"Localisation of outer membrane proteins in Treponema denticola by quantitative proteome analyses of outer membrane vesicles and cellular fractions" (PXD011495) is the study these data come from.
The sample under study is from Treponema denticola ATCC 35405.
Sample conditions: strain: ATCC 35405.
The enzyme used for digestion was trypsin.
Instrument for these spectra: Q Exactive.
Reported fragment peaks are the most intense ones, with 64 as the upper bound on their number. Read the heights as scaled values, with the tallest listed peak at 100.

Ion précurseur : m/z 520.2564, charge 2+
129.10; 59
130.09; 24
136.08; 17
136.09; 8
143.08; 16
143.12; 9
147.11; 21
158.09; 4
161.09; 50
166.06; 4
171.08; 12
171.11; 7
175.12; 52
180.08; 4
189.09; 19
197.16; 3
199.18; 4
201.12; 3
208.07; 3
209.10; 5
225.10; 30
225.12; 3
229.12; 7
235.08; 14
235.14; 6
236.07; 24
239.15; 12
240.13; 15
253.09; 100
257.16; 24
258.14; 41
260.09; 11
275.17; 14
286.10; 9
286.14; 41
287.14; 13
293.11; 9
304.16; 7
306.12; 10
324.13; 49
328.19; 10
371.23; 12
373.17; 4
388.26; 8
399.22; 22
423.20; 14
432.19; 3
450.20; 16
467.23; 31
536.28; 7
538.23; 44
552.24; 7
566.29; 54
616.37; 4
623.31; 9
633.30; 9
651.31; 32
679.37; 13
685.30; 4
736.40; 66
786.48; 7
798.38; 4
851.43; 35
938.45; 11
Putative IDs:
1) TSDGLVYER, probability 99%
Chemical formula: C44H70N12O17; Mass error: +0.1 ppm; Cleavages seen: 8 of 8; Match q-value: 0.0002; Species: Treponema denticola; Measured neutral mass: 1038.498 Da
Peaks accounted for: 136.08 = Imm-Y | 158.09 = y1-17 | 161.09 = a2 | 171.08 = b2-18 | 175.12 = y1 | 189.09 = b2 | 260.09 = int(SDG) | 286.10 = b3-18 | 286.14 = int(DGL) | 287.14 = y2-17 | 304.16 = y2 | 373.17 = int(SDGL) | 450.20 = y3-17 | 467.23 = y3 | 566.29 = y4 | 679.37 = y5 | 736.40 = y6 | 851.43 = y7 | 938.45 = y8